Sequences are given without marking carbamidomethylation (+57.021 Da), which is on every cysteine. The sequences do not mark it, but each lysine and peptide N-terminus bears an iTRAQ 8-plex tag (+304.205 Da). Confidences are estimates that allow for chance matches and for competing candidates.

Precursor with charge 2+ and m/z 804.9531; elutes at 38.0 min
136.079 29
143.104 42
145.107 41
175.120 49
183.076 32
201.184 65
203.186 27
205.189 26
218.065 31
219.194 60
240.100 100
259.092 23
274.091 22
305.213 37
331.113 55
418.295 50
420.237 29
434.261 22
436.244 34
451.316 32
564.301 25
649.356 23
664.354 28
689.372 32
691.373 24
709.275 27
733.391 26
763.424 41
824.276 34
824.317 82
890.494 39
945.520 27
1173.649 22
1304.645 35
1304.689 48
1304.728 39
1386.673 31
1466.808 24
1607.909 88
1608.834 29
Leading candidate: MEVVLTSEQLR
Est. probability: 0.99
Alternative assignments: none in contention
Theoretical neutral mass: 1607.8859 Da
Precursor mass error: +3.5 ppm
Cleavages seen: 5 of 10
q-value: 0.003
Protein: Rabaptin, RAB GTPase binding effector protein 1 (RABEP1, A0ABI7YL31)
Protein positions: 405-415
Species: Felis catus
Precursor neutral mass: 1607.892 Da
Order not shown by the fragments: E2-V3, T6-L10
Labelled peaks: y1 = 175.120; b9-17 = 1304.689; b4 = 763.424; cleaved tag = 305.213; b1 = 436.244; b3 = 664.354; y8 = 945.520; y6 = 733.391; y10 = 1173.649

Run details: The specimen is from Felis catus. Proteolysis was carried out with trypsin. Instrument = TripleTOF 5600.